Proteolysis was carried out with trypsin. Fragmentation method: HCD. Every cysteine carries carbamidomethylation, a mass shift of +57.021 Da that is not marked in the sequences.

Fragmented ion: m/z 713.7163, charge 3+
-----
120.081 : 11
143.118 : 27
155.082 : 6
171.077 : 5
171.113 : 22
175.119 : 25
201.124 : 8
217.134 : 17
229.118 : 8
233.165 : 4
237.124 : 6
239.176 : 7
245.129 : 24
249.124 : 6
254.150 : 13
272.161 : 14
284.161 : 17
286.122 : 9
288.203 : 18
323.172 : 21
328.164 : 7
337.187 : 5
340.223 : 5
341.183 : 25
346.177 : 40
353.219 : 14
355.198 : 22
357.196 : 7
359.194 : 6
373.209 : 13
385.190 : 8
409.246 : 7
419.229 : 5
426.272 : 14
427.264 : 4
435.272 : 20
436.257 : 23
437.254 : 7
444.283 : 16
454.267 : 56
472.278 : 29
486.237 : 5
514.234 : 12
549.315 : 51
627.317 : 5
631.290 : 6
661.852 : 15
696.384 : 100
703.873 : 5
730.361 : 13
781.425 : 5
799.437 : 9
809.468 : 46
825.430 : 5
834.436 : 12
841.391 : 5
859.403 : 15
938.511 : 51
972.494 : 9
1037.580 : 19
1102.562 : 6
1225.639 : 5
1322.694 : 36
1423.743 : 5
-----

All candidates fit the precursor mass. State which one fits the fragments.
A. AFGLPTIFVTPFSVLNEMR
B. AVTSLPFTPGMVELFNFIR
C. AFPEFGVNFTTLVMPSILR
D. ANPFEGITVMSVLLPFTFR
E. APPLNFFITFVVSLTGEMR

Best fit: B

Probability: 0.99
Annotation:
120.08	F immonium
143.12	a2
155.08	internal-PG
171.11	b2
175.12	y1
201.12	internal-VT
217.13	internal-PF-CO
229.12	internal-VE
245.13	internal-PF
249.12	internal-FT
254.15	b3-H2O
272.16	b3
286.12	internal-PGM
288.20	y2
328.16	internal-PFT-H2O
341.18	b4-H2O
346.18	internal-PFT
359.19	b4
385.19	internal-PGMV
435.27	y3
444.28	a5
454.27	b5-H2O
472.28	b5
514.23	internal-PGMVE
549.32	y4
627.32	internal-PGMVEL
631.29	internal-PFTPGM
661.85	y11++
696.38	y5
799.44	b8-H2O
809.47	y6
825.43	y14-H2O++
834.44	y14++
938.51	y7
1037.58	y8
1102.56	b11
1225.64	y10
1322.69	y11
1423.74	y12